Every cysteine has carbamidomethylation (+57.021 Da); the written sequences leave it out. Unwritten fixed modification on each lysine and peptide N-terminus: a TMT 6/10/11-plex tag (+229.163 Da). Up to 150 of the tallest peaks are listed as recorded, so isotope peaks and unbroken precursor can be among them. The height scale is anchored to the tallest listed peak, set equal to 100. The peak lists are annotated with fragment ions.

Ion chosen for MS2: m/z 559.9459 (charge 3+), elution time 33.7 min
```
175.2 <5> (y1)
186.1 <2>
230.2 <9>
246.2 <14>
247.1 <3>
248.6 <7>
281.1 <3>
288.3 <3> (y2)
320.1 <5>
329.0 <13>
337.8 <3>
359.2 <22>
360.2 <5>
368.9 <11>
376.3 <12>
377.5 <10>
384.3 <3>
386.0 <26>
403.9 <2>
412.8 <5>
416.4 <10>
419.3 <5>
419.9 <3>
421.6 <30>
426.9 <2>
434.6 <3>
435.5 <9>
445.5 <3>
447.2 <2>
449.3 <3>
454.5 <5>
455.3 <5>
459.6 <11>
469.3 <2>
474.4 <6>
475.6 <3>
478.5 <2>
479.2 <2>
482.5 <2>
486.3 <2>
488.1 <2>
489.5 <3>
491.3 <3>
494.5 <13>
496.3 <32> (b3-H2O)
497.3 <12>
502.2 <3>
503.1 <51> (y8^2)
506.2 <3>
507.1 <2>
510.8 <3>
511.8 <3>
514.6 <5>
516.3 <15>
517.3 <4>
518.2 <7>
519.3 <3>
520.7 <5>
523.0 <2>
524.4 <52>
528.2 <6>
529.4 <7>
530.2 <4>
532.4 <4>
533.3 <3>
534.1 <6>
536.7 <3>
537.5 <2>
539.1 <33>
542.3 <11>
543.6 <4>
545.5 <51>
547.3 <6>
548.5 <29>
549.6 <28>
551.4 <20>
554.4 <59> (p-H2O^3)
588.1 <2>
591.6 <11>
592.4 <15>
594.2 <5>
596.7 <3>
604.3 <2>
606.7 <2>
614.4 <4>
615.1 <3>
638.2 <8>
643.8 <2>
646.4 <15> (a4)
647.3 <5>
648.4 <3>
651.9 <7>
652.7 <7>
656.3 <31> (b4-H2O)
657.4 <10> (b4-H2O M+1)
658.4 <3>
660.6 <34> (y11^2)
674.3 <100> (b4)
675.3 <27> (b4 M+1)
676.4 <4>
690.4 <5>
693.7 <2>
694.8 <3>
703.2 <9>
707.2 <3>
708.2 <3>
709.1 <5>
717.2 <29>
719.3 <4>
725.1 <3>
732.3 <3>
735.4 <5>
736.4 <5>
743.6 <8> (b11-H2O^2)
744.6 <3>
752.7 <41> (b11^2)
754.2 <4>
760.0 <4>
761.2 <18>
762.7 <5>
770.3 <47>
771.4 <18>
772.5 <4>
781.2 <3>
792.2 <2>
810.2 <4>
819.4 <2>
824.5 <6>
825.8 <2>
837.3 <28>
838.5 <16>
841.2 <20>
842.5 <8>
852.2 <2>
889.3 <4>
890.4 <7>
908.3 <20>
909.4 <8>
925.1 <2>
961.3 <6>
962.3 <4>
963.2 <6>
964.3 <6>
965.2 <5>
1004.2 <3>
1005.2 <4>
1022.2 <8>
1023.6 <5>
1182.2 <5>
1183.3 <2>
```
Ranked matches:
* QVGCDHDYVSLR: 95%
PTMs: only the fixed ones | Molecular formula: C68[13C]4H113N20[15N]O23S | Error: +0.9 ppm | Cleavages seen: 4 of 11 | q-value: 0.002 | Organism: Homo sapiens

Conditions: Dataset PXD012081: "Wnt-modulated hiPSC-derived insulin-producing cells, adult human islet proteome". The analysed material came from Homo sapiens. The sample: run type: fraction series; material: hiPSC-derived pancreatic endocrine cells and adult pancreatic islets (mixed in TMT pool); extract: basic pH reversed-phase peptide fraction. Digested with trypsin. The measurements used Orbitrap Fusion as the mass spectrometer and CID for fragmentation. The fragment scans are low resolution (about ±0.5 m/z).